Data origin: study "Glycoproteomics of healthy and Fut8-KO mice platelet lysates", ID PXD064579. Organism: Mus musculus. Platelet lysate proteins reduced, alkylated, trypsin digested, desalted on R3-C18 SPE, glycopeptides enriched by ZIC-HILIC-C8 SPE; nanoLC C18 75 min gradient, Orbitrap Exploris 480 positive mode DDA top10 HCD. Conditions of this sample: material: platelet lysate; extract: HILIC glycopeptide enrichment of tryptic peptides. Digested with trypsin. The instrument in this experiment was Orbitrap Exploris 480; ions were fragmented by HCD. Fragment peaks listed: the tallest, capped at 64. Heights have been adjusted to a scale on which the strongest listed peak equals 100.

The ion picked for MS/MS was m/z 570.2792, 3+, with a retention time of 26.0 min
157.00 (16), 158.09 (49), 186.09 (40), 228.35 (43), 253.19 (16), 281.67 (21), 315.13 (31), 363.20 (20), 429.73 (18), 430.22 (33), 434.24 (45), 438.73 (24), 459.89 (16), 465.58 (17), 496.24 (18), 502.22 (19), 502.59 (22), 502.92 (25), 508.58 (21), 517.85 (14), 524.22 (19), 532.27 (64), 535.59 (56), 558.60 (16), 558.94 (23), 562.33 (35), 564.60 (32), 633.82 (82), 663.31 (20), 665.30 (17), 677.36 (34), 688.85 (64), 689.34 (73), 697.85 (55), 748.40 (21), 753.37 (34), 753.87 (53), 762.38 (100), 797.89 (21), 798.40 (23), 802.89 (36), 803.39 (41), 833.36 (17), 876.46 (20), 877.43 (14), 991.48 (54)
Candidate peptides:
- NAEQFKDQADKASTR (confidence 0.99)
Modifications: none
Molecular formula: C70H113N23O27
Backbone bonds with an ion: 11 of 14
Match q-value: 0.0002
Source protein: Myosin-9 (Myh9, Q8VDD5)
Neutral mass: 1707.816 Da
Residues whose order the peaks leave open: F5-K6, S13-R15
Peak annotations:
157.00 16 ?
158.09 49 a2
186.09 40 b2
228.35 43 ?
253.19 16 ?
281.67 21 y5^2
315.13 31 b3
363.20 20 y3
429.73 18 y8-H2O^2
430.22 33 y8-NH3^2
434.24 45 y4
438.73 24 y8^2
459.89 16 ?
465.58 17 y12^3
496.24 18 y9^2
502.22 19 ?
502.59 22 ?
502.92 25 ?
508.58 21 y13^3
517.85 14 ?
524.22 19 ?
532.27 64 y14^3
535.59 56 ?
558.60 16 ?
558.94 23 ?
562.33 35 y5
564.60 32 precursor-NH3^3
633.82 82 y11^2
663.31 20 ?
665.30 17 b12-NH3^2
677.36 34 y6
688.85 64 y12-H2O^2
689.34 73 y12-NH3^2
697.85 55 y12^2
748.40 21 y7
753.37 34 y13-H2O^2
753.87 53 y13-NH3^2
762.38 100 y13^2
797.89 21 y14^2
798.40 23 ?
802.89 36 ?
803.39 41 ?
833.36 17 b7
876.46 20 y8
877.43 14 ?
991.48 54 y9